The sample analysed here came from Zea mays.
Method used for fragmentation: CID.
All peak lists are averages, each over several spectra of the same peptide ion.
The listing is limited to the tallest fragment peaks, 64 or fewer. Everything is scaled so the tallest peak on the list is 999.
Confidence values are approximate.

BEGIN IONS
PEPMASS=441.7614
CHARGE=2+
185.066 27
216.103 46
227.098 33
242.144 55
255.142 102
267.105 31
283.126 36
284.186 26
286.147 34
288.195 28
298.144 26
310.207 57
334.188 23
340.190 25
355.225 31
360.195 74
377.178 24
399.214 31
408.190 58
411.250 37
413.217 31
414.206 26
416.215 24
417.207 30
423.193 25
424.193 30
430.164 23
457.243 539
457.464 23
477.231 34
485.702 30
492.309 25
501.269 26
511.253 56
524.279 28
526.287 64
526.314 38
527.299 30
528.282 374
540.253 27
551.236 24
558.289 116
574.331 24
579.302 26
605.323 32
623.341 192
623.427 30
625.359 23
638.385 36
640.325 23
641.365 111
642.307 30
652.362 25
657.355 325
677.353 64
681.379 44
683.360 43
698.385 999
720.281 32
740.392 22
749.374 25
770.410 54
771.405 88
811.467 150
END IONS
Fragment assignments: y3 (360.195); y4 (457.243); y5 (528.282); y6 (641.365); y7 (698.385); y8 (811.467); b3 (242.144); b4 (355.225); y2-NH3 (286.147); y5-NH3 (511.253)
Ranked matches:
1) ALGLAPGQR [0.99]
PTMs: none
Molecular formula: C38H67N13O11
Theoretical neutral mass: 881.5083 Da
Share of listed intensity explained: 50%